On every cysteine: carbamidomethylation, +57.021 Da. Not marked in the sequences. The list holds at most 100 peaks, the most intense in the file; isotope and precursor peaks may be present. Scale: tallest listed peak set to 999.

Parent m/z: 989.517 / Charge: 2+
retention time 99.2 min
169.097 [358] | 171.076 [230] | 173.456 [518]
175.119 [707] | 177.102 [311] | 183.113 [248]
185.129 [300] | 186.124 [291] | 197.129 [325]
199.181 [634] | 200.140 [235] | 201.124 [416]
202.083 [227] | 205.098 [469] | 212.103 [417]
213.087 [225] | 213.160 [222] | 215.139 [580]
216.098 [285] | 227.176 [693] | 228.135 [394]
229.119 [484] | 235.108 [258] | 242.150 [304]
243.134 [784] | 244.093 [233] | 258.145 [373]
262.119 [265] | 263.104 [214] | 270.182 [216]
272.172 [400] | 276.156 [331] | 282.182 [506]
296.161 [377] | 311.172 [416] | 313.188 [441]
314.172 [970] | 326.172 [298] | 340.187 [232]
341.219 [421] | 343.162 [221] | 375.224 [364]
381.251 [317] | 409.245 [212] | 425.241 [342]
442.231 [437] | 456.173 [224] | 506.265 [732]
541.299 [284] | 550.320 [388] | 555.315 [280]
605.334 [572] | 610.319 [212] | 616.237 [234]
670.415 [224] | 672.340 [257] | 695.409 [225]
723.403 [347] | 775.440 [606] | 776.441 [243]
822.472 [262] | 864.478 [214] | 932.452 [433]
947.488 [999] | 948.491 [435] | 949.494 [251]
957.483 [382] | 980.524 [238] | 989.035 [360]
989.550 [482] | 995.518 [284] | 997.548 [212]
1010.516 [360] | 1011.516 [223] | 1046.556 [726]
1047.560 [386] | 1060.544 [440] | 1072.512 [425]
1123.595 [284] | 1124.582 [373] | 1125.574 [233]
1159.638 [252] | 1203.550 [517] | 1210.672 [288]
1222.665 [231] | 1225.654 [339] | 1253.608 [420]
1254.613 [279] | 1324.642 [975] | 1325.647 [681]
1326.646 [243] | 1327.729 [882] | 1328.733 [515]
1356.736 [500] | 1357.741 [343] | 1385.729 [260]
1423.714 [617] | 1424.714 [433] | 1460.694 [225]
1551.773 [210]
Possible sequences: {"ELALQVAEEMNSLSTSKK": 0.99}
PTMs: none; Elemental formula: C83H144N22O31S; Theoretical neutral mass: 1977.0089 Da; Intensity explained: 23%; Backbone bonds with an ion: 9 of 17; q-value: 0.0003; Taxon: Fusobacterium nucleatum; Neutral mass: 1977.019 Da
Peaks accounted for:
mz,ion
215.139,a2
243.134,b2
296.161,b3-H2O
313.188,int ALQ
314.172,b3
341.219,int LQV
409.245,b4-H2O
550.320,y5
555.315,b5
864.478,y8
995.518,y9
1253.608,y11
1254.613,y11 M+1
1324.642,y12
1325.647,y12 M+1
1326.646,y12 M+2
1423.714,y13
1424.714,y13 M+1
1551.773,y14
Probably mixed in: GFGSTNSPAIVGDGIVMVEK, charge 2, m/z 989.51; its peaks: b2 205.098, b3 262.119, y2 276.156, y3 375.224, y4 506.265, y5 605.334, y7 775.440, b10 932.452, y9 947.488, y10 1046.556, y11 1159.638, y13 1327.729

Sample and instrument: Sample: Fusobacterium nucleatum subsp. nucleatum ATCC 23726. Sample details: strain: ATCC 23726; material: cells; genome: NZ_CP028109.1. Digestion protease: trypsin. Note that the data were acquired on Orbitrap Fusion with HCD fragmentation.